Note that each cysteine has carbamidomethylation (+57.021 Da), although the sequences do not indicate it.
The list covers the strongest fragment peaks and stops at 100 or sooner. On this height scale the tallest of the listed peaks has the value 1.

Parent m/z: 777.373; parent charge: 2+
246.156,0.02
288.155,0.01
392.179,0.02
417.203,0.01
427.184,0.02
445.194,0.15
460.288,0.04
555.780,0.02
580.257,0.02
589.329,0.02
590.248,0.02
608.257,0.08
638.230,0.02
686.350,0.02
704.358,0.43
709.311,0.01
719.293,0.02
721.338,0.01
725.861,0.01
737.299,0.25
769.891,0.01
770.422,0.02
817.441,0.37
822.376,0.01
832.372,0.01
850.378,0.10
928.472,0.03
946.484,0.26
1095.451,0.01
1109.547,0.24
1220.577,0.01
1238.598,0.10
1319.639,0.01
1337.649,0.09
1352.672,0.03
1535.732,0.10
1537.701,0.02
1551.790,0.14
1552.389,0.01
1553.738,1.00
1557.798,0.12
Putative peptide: TDVEYELDEK(+86.04)AR
Conf.: 90%
Modifications: hydroxyisobutyrylation on K10
Elemental formula: C66H104N16O27
Monoisotopic mass: 1552.7257 Da
Bond coverage: 9 of 11
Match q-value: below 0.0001
Observed mass: 1552.731 Da
Order taken from the database: T1-D2, A11-R12
Peak annotations:
246.156,y2
288.155,a3
392.179,int(VEY)
427.184,b4-H2O
445.194,b4
460.288,y3
589.329,y4
590.248,b5-H2O
608.257,b5
686.350,y5-H2O
704.358,y5
719.293,b6-H2O
737.299,b6
817.441,y6
832.372,b7-H2O
850.378,b7
928.472,y7-H2O
946.484,y7
1109.547,y8
1220.577,y9-H2O
1238.598,y9
1319.639,y10-H2O
1337.649,y10
1553.738,prec

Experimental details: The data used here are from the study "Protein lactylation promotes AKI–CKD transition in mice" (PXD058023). Sample: Mus musculus. Sample details: material: kidney. Proteins were proteolysed with trypsin. Spectra were acquired on timsTOF Pro. Where isotope peaks gave a fragment's charge, it was converted to its singly charged m/z.